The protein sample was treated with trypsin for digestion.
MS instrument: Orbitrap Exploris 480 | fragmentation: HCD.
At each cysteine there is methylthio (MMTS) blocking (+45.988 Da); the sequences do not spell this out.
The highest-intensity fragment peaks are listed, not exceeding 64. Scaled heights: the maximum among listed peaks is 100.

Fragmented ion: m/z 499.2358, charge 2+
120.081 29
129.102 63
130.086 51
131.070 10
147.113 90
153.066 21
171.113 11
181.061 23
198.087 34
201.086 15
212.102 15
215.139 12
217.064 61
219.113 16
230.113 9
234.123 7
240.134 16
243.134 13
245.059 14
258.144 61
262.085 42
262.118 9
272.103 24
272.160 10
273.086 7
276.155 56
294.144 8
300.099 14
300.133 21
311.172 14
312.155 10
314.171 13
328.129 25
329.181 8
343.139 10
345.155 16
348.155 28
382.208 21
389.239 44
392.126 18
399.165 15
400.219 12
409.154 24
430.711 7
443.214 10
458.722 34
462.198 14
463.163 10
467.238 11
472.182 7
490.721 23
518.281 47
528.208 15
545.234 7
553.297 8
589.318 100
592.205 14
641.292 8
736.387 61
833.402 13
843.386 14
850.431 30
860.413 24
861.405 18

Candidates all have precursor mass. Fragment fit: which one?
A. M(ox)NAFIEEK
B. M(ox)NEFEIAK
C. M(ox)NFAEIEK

Answer: C

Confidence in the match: 99%
Assigned peaks:
mz,ion
120.081,imm F
129.102,y1-H2O
130.086,y1-NH3
147.113,y1
198.087,b2-CH4SO
201.086,internal-AE
215.139,internal-EI-CO
219.113,internal-FA
234.123,internal-NF-CO
243.134,internal-EI
245.059,b2-NH3
258.144,y2-H2O
262.085,b2
262.118,internal-NF
276.155,y2
314.171,internal-AEI
345.155,b3-CH4SO
348.155,internal-FAE
389.239,y3
392.126,b3-NH3
409.154,b3
443.214,internal-AEIE
462.198,internal-NFAE
463.163,b4-NH3
467.238,precursor-CH4SO++
490.721,precursor-NH3++
518.281,y4
545.234,b5-CH4SO
589.318,y5
592.205,b5-NH3
736.387,y6
833.402,y7-NH3
850.431,y7